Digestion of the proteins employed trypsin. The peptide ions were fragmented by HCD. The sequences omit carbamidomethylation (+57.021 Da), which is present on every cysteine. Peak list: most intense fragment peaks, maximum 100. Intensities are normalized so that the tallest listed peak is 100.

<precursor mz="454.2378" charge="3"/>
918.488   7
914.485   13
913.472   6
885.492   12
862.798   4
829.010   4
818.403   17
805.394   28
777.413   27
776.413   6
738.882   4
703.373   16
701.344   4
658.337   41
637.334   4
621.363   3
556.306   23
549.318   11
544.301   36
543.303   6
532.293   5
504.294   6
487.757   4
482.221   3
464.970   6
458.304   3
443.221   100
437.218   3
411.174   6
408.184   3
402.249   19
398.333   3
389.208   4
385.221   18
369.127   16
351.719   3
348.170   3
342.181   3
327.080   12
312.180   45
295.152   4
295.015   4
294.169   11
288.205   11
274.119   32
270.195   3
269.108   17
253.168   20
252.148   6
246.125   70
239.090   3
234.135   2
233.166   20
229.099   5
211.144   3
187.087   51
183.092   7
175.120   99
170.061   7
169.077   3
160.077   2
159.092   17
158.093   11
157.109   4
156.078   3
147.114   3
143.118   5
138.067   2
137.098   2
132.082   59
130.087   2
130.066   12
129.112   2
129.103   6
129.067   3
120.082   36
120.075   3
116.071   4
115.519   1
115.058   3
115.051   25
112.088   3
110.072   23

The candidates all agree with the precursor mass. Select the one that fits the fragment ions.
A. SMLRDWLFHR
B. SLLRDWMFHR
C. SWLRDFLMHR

C
In terms of matched b and y ions, the counts are 4 for A, 3 for B and 14 for C.

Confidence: 0.99
Assignments: 175.120 -> y1; 312.180 -> y2; 443.221 -> y3; 556.306 -> y4; 703.373 -> y5; 818.403 -> y6; 487.757 -> y7 2+; 544.301 -> y8 2+; 637.334 -> y9 2+; 274.119 -> b2; 543.303 -> b4; 658.337 -> b5; 805.394 -> b6; 918.488 -> b7; 157.109 -> y1-H2O; 158.093 -> y1-NH3; 294.169 -> y2-H2O; 295.152 -> y2-NH3; 246.125 -> a2; 777.413 -> a6; 269.108 -> internal-MH; 270.195 -> internal-LR; 385.221 -> internal-LRD; 532.293 -> internal-LRDF; 110.072 -> imm(H); 112.088 -> imm(R-NH3); 120.082 -> imm(F); 159.092 -> imm(W)